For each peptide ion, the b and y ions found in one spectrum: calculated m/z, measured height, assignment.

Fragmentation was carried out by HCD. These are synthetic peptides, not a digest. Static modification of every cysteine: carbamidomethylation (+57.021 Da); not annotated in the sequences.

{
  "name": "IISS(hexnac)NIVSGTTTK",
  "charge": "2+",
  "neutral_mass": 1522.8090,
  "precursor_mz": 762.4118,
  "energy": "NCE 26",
  "Mz": [227.175, 693.378, 594.309, 806.462, 920.505, 314.207, 1297.648, 507.277, 349.208, 1210.616, 248.160, 147.113, 450.256],
  "intensity": [100, 85, 63, 36, 26, 20, 20, 17, 6, 6, 4, 2, 2],
  "ann": ["b2", "y7", "y6", "y8", "y9", "b3", "y11", "y5", "y3", "y10", "y2", "y1", "y4"]
}

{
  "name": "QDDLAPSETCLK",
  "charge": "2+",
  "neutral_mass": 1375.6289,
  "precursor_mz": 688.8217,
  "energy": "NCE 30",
  "Mz": [834.403, 905.440, 359.120, 417.705, 244.093, 472.204, 521.275, 1018.524, 1133.551, 737.350, 543.241, 420.228, 650.318, 1248.578, 453.223, 147.113],
  "intensity": [100, 29, 14, 10, 7, 7, 7, 7, 7, 6, 5, 4, 3, 3, 2, 1],
  "ann": ["y7", "y8", "b3", "y7++", "b2", "b4", "y4", "y9", "y10", "y6", "b5", "y3", "y5", "y11", "y8++", "y1"]
}

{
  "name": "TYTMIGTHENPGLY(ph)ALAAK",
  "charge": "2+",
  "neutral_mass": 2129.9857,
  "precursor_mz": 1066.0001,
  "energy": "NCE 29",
  "Mz": [983.496, 1148.504, 289.187, 218.150, 366.166, 829.850, 1521.710, 761.359, 1034.461, 865.368, 933.945, 1097.539, 1363.641, 265.118, 497.206, 402.271, 473.308, 147.113, 716.338, 817.901, 905.419, 1226.582, 883.421, 610.291, 886.443, 1913.850, 1415.662, 708.335],
  "intensity": [100, 79, 58, 49, 46, 45, 42, 35, 35, 32, 29, 27, 27, 21, 21, 20, 19, 18, 18, 18, 18, 17, 10, 9, 9, 8, 7, 6],
  "ann": ["y9", "b10", "y3", "y2", "b3", "b14++", "y14", "y14++", "b9", "b15++", "y17++", "y10", "y12", "b2", "b4", "y4", "y5", "y1", "y6", "y15++", "b8", "y11", "y16++", "b5", "y8", "b17", "b13", "b13++"]
}

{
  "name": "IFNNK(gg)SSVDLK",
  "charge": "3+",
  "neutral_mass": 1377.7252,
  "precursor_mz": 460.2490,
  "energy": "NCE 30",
  "Mz": [648.356, 260.197, 561.324, 147.113, 375.224, 633.328, 261.160, 502.772, 559.794, 474.292, 890.494, 489.246, 1004.537, 445.751, 731.383, 1119.543, 453.227, 1118.580],
  "intensity": [100, 99, 53, 39, 39, 31, 27, 22, 17, 16, 11, 10, 10, 7, 2, 2, 1, 1],
  "ann": ["y6", "y2", "y5", "y1", "y3", "y10++", "b2", "y8++", "y9++", "y4", "y7", "b4", "y8", "y7++", "b5", "b9", "b7++", "y9"]
}

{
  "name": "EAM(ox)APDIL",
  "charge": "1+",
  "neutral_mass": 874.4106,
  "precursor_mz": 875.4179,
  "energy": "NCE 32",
  "Mz": [457.266, 348.122, 245.186, 419.159, 528.303, 744.323, 631.239, 201.087, 360.213],
  "intensity": [100, 58, 19, 19, 17, 10, 6, 4, 3],
  "ann": ["y4", "b3", "y2", "b4", "y5", "b7", "b6", "b2", "y3"]
}